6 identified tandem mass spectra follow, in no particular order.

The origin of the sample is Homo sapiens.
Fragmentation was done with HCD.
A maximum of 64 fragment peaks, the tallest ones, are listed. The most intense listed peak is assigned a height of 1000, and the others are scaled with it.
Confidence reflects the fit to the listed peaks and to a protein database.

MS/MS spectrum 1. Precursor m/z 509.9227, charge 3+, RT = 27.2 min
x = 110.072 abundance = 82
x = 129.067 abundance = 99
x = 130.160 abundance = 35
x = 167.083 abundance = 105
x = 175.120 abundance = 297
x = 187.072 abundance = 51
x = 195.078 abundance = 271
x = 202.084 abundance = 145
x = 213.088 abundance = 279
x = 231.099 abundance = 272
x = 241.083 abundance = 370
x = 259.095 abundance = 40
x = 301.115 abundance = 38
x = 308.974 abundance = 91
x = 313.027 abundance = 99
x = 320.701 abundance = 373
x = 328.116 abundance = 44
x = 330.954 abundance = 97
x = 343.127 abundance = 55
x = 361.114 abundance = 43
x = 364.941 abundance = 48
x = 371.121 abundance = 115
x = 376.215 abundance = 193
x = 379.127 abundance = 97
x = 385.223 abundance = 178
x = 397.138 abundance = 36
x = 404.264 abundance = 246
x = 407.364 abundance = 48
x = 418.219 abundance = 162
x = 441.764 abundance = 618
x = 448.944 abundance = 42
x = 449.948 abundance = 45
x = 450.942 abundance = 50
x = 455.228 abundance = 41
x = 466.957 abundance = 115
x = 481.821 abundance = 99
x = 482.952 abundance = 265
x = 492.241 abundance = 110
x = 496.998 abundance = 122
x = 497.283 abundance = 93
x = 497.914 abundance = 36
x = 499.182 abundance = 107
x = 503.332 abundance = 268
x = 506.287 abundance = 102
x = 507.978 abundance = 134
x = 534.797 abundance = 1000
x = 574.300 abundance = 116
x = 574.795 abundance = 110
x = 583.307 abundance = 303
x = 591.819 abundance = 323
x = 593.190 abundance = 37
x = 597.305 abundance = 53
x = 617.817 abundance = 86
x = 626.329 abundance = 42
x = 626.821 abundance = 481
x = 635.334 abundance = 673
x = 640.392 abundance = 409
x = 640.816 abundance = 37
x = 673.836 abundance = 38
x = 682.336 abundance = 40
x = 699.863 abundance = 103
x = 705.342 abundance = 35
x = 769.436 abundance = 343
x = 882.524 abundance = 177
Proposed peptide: Q(+0.98)ESNGEIEHVTKR
Certainty: 0.99
Intensity explained: 69%
Annotated peaks: 110.072 = immonium H, 175.120 = y(1), 187.072 = int. GE, 202.084 = int. SN, 231.099 = a(2), 241.083 = b(2)-H2O, 259.095 = b(2), 301.115 = int. NGE, 320.701 = y(5)^2, 328.116 = b(3)-H2O, 376.215 = y(6)-H2O^2, 385.223 = y(6)^2, 404.264 = y(3), 441.764 = y(7)^2, 497.283 = y(8)-H2O^2, 499.182 = b(5)-H2O, 503.332 = y(4), 506.287 = y(8)^2, 534.797 = y(9)^2, 583.307 = y(10)-NH3^2, 591.819 = y(10)^2, 626.329 = y(11)-H2O^2, 626.821 = y(11)-NH3^2, 635.334 = y(11)^2, 640.392 = y(5), 699.863 = y(12)^2, 769.436 = y(6), 882.524 = y(7)

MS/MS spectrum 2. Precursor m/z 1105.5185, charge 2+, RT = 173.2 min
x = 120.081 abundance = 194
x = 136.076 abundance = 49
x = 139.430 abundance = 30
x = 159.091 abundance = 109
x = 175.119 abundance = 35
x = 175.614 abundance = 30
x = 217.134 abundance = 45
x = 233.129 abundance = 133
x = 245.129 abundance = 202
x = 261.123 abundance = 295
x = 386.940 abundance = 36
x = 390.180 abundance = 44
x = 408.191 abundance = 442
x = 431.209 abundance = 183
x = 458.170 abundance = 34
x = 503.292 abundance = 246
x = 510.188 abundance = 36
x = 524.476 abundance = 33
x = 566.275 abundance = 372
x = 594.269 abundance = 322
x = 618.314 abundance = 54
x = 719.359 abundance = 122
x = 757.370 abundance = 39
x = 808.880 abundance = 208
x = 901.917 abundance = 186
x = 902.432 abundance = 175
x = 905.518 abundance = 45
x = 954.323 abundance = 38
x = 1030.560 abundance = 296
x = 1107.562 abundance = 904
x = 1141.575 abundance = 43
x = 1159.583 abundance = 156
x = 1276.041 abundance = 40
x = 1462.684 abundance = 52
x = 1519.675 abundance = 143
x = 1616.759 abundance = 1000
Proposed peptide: YPFWPGGMDEPTITDLNTR
Certainty: 0.99
Intensity explained: 76%
Annotated peaks: 120.081 = immonium F, 136.076 = immonium Y, 159.091 = immonium W, 175.119 = y(1), 217.134 = int. PF-CO, 233.129 = a(2), 245.129 = int. PF, 261.123 = b(2), 390.180 = b(3)-H2O, 408.191 = b(3), 431.209 = int. PFW, 458.170 = int. PGGMD, 503.292 = y(4), 566.275 = a(4), 594.269 = b(4), 618.314 = y(5), 719.359 = y(6), 808.880 = y(15)^2, 901.917 = y(16)^2, 1030.560 = y(9), 1141.575 = y(10)-H2O, 1159.583 = y(10), 1462.684 = y(13), 1616.759 = y(15)

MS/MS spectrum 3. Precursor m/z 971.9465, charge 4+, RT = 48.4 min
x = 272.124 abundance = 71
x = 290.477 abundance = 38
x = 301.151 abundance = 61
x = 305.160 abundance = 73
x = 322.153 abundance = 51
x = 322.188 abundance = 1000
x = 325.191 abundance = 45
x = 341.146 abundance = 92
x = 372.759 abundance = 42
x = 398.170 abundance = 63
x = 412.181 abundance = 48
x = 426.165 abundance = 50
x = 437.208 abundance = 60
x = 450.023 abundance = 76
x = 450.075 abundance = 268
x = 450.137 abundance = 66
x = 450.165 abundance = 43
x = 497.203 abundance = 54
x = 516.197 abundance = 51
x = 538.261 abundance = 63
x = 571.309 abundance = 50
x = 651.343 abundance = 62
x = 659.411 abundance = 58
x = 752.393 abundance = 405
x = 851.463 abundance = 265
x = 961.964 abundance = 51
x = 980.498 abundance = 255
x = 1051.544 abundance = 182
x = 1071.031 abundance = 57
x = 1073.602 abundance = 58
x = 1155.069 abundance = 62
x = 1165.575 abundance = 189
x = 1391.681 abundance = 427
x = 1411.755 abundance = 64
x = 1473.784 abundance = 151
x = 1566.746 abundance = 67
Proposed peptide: (+43.01)-GVGDVC(+57.02)QDDFDADKVVDKIDVC(+57.02)PENAEVTLTDFR
Certainty: 0.90
Intensity explained: 68%
Annotated peaks: 272.124 = int. VGD, 305.160 = y(2)-NH3, 322.188 = y(2), 341.146 = int. PEN, 412.181 = int. PENA, 437.208 = y(3), 538.261 = y(4), 651.343 = y(5), 752.393 = y(6), 851.463 = y(7), 980.498 = y(8), 1051.544 = y(9), 1165.575 = y(10), 1391.681 = y(12)

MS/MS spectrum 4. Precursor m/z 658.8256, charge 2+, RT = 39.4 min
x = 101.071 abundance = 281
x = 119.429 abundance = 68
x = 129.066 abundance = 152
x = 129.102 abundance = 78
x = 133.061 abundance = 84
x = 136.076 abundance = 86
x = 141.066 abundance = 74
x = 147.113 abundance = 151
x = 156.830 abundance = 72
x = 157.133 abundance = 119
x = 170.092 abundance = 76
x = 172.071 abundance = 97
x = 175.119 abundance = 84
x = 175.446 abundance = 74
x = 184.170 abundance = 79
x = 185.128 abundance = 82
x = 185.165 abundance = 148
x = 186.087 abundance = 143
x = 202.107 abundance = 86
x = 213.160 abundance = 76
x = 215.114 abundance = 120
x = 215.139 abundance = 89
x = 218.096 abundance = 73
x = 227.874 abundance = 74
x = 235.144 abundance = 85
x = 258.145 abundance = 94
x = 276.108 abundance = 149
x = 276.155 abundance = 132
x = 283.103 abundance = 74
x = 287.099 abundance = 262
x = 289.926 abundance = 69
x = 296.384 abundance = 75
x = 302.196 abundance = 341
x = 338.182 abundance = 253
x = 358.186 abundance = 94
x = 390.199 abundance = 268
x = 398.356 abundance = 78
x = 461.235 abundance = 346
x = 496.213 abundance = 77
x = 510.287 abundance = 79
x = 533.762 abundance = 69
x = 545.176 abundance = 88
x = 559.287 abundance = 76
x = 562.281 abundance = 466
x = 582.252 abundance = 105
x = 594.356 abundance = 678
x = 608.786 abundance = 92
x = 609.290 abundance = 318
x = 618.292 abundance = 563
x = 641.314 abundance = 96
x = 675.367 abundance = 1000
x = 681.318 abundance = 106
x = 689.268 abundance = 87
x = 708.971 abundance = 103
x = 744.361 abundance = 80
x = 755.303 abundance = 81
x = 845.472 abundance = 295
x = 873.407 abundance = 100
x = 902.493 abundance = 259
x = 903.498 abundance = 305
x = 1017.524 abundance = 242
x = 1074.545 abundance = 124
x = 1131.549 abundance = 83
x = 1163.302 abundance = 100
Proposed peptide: GAGGGDGGILTANEK
Certainty: 0.99
Intensity explained: 42%
Annotated peaks: 101.071 = a(2), 129.066 = b(2), 129.102 = y(1)-H2O, 147.113 = y(1), 172.071 = int. GGG, 186.087 = b(3), 258.145 = y(2)-H2O, 276.155 = y(2), 287.099 = int. GGGD, 390.199 = y(3), 461.235 = y(4), 562.281 = y(5), 675.367 = y(6), 845.472 = y(8), 902.493 = y(9), 1017.524 = y(10), 1074.545 = y(11)

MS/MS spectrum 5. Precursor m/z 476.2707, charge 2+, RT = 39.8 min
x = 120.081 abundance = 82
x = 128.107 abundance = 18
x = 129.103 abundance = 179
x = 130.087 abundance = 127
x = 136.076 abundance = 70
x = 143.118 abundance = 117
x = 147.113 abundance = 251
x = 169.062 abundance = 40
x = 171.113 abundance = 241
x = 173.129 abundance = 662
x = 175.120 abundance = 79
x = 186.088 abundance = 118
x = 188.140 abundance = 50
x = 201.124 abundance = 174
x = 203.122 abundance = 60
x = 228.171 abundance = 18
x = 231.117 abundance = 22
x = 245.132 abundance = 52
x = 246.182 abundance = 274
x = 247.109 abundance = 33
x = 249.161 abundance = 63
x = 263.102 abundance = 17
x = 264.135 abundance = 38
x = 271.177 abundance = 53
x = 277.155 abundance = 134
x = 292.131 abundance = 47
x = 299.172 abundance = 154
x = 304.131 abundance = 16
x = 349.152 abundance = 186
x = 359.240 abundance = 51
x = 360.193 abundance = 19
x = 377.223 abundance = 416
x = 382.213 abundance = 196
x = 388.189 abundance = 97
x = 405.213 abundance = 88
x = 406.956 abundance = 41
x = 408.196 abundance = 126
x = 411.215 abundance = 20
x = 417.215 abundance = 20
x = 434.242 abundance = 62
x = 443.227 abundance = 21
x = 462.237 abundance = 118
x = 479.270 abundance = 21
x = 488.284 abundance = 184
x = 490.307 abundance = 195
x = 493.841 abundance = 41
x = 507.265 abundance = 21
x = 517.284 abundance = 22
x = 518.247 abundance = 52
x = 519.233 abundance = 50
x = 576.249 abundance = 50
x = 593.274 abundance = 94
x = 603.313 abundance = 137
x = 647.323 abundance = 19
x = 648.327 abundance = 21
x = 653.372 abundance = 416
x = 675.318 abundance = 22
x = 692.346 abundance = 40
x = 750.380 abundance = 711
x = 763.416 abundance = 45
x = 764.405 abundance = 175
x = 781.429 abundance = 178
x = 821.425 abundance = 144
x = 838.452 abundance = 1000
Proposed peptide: LGQYIMVK
Certainty: 0.99
Intensity explained: 63%
Annotated peaks: 129.103 = y(1)-H2O, 130.087 = y(1)-NH3, 136.076 = immonium Y, 143.118 = a(2), 147.113 = y(1), 171.113 = b(2), 186.088 = int. GQ, 203.122 = int. MV-CO, 228.171 = y(2)-H2O, 231.117 = int. MV, 245.132 = int. IM, 246.182 = y(2), 249.161 = int. YI-CO, 264.135 = int. QY-CO, 271.177 = a(3), 277.155 = int. YI, 292.131 = int. QY, 299.172 = b(3), 349.152 = int. GQY, 360.193 = y(3)-NH3, 377.223 = y(3), 405.213 = int. QYI, 408.196 = int. YIM, 411.215 = y(7)-NH3^2, 434.242 = a(4), 462.237 = b(4), 490.307 = y(4), 507.265 = int. YIMV, 653.372 = y(5), 764.405 = y(6)-NH3, 781.429 = y(6), 821.425 = y(7)-NH3, 838.452 = y(7)

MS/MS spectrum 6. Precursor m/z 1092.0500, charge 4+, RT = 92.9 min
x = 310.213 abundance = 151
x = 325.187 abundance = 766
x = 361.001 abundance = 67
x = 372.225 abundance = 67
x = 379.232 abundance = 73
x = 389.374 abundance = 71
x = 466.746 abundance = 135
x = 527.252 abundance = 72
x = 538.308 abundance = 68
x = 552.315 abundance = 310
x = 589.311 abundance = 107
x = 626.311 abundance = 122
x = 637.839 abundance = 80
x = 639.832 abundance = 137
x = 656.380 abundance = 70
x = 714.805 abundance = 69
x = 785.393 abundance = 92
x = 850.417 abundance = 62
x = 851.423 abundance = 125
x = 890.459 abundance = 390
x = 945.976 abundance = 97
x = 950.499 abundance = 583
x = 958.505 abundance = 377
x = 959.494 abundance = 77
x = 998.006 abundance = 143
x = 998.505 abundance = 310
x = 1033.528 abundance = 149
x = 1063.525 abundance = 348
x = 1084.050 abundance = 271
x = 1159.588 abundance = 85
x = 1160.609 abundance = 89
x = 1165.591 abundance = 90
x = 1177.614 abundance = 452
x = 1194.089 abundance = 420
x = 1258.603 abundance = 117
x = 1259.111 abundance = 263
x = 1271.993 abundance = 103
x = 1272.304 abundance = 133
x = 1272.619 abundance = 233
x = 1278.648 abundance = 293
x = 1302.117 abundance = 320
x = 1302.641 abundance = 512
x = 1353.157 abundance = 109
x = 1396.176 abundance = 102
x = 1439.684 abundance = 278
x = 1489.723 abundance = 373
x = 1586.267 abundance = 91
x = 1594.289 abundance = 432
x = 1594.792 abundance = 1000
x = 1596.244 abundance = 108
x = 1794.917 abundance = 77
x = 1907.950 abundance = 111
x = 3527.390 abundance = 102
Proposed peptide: QVPVQPEATQVPLVSSTSEGYTASQPLYQPSHATEQRPQK picked at isotope +1
Certainty: 0.90
Intensity explained: 68%
Annotated peaks: 310.213 = int. VPL, 325.187 = b(3), 372.225 = y(3), 552.315 = b(5), 626.311 = int. PEATQV, 639.832 = y(11)^2, 656.380 = y(5), 785.393 = y(13)^2, 890.459 = y(15)^2, 945.976 = y(16)-NH3^2, 950.499 = b(9), 998.006 = y(17)^2, 998.505 = y(17)^2 M+1, 1033.528 = y(18)^2, 1084.050 = y(19)^2, 1160.609 = b(11)-NH3, 1165.591 = y(20)^2, 1177.614 = b(11), 1194.089 = y(21)^2, 1258.603 = y(22)^2, 1259.111 = y(22)^2 M+1, 1278.648 = y(11), 1302.117 = y(23)^2, 1396.176 = y(25)^2, 1439.684 = y(26)^2, 1594.289 = y(29)^2, 1594.792 = y(29)^2 M+1, 1907.950 = y(16)